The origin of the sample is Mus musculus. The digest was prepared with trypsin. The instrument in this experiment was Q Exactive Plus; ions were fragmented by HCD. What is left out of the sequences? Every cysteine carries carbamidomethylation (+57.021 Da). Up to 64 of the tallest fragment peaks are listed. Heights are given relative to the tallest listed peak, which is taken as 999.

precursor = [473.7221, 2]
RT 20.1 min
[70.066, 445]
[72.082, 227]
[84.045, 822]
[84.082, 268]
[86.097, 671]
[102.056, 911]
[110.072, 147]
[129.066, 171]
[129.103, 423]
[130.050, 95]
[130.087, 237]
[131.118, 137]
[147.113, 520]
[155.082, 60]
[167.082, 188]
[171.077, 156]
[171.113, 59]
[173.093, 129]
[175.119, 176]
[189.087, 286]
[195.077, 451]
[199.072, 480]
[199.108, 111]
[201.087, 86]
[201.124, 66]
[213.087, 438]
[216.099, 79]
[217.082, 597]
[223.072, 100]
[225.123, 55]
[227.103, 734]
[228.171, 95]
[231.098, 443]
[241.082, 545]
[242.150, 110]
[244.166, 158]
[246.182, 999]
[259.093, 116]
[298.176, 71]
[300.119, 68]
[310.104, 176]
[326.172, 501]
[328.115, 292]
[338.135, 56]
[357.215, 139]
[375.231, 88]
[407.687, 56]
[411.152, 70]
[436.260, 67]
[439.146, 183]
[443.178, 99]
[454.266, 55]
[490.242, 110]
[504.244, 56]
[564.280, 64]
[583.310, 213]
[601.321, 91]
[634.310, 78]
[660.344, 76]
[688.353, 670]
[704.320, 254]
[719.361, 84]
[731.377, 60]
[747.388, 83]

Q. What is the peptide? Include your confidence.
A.
#1 EESEPEVK (very high)

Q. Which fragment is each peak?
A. {"147.11": "y1", "246.18": "y2", "601.32": "y5", "688.35": "y6", "259.09": "b2", "129.10": "y1-18", "130.09": "y1-17", "228.17": "y2-18", "357.22": "y3-18", "454.27": "y4-18", "583.31": "y5-18", "241.08": "b2-18", "328.12": "b3-18", "102.06": "a1", "231.10": "a2", "326.17": "int. PEV", "443.18": "int. ESEP", "70.07": "imm. P", "72.08": "imm. V", "84.05": "imm. E-18", "84.08": "imm. K-17"}

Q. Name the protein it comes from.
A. Microtubule-associated protein 1A (Map1a, Q9QYR6), residues 642 to 649.

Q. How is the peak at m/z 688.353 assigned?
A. The peak at m/z 688.353 belongs to y6, i.e. the last 6 residues (SEPEVK), charge 1+.